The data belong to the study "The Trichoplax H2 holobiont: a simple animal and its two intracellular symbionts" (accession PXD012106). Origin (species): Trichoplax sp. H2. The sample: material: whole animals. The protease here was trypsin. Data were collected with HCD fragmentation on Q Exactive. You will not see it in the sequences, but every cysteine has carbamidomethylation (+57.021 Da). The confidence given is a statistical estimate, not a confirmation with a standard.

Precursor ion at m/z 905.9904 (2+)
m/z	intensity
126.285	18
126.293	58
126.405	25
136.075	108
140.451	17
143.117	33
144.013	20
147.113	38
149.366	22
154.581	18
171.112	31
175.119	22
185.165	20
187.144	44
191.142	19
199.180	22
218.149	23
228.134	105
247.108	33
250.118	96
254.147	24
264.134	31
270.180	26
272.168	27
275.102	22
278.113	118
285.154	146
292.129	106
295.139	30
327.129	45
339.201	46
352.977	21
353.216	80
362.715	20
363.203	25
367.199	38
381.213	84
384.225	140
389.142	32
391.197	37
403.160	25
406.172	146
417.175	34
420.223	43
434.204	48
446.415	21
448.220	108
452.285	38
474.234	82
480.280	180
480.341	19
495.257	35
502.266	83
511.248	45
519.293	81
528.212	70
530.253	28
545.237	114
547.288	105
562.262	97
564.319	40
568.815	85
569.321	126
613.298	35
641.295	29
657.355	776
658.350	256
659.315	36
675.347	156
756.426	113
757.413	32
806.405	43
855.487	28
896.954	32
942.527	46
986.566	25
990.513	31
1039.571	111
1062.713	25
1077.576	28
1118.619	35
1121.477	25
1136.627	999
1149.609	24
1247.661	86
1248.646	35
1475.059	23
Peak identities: 136.075 imm. Y, 143.117 int. GI-28, 147.113 y1, 171.112 int. GI, 218.149 y2, 228.134 int. IN, 250.118 int. NY-28, 264.134 int. YQ-28, 270.180 b3, 278.113 int. NY, 285.154 int. GIN, 292.129 int. YQ, 327.129 int. PGGD, 353.216 int. VVPG, 367.199 b4-17, 381.213 int. PPSV, 384.225 b4, 391.197 int. INY, 406.172 int. NYQ, 448.220 int. GINY, 480.280 int. PPSVV, 511.248 int. PGGDLA, 519.293 a5, 530.253 b5-17, 547.288 b5, 568.815 y12(2+), 657.355 y7, 675.347 b6, 756.426 y8, 855.487 y9, 942.527 y10, 1039.571 y11, 1118.619 y12-18, 1136.627 y12, 1247.661 y13-17
Best candidate: VGINYQPPSVVPGGDLAK, probability 0.99
Mods: none | Calculated monoisotopic mass: 1809.9625 Da | Matched intensity: 67% | Backbone bonds with an ion: 11 of 17 | Protein match: Tubulin alpha chain (TRIADDRAFT_54914, B3RTC5) | Residues: 373-390